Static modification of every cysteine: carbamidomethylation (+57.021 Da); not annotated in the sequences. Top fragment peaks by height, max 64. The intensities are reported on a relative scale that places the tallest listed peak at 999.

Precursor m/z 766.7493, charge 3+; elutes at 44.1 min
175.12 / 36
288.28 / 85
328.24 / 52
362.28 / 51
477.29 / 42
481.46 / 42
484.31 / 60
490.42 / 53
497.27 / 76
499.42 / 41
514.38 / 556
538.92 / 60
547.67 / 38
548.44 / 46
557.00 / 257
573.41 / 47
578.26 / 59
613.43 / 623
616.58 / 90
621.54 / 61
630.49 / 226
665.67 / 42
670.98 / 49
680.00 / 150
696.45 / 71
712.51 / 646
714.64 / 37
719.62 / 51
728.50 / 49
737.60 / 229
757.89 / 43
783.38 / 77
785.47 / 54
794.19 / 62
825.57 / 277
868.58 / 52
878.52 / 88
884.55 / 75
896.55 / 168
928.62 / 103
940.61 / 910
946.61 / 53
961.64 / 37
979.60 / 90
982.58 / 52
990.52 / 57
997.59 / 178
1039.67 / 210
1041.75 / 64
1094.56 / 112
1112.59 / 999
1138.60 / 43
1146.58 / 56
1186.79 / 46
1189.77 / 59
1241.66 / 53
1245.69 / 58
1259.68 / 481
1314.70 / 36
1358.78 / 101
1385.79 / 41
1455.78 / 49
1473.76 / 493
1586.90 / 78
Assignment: EVVRPDSLTDFVDLVVPELR
Probability: 99%
Molecular formula: C103H168N26O33; Bond coverage: 15 of 19; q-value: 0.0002; Observed mass: 2297.226 Da; Order not shown by the fragments: E1-V3, P5-D6, P17-E18
Marked peaks: 175.12 (y1) | 288.28 (y2) | 514.38 (y4) | 613.43 (y5) | 712.51 (y6) | 825.57 (y7) | 940.61 (y8) | 1039.67 (y9) | 1186.79 (y10) | 328.24 (b3) | 484.31 (b4) | 696.45 (b6) | 783.38 (b7) | 896.55 (b8) | 997.59 (b9) | 499.42 (b9(2+)) | 1112.59 (b10) | 557.00 (b10(2+)) | 1259.68 (b11) | 630.49 (b11(2+)) | 1358.78 (b12) | 680.00 (b12(2+)) | 1473.76 (b13) | 737.60 (b13(2+)) | 1586.90 (b14) | 794.19 (b14(2+)) | 497.27 (y4-NH3) | 1385.79 (y12-NH3) | 878.52 (b8-H2O) | 979.60 (b9-H2O) | 1094.56 (b10-H2O) | 1241.66 (b11-H2O) | 621.54 (b11-H2O(2+)) | 670.98 (b12-H2O(2+)) | 1455.78 (b13-H2O) | 728.50 (b13-H2O(2+)) | 868.58 (a8)

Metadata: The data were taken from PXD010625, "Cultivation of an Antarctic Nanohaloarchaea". Sample conditions: run type: fraction series; organism: Candidatus Nanohaloarchaeum antarcticus with Halorubrum lacusprofundi (enrichment co-culture); material: cells (whole cell protein extract); extract: SDS-PAGE gel slice, in-gel trypsin digest; fraction: gel slice 52-95 kDa. Proteins were subjected to digestion with trypsin. Instrument for these spectra: Orbitrap Fusion Lumos. MS2 resolution: low (0.5 m/z tolerance).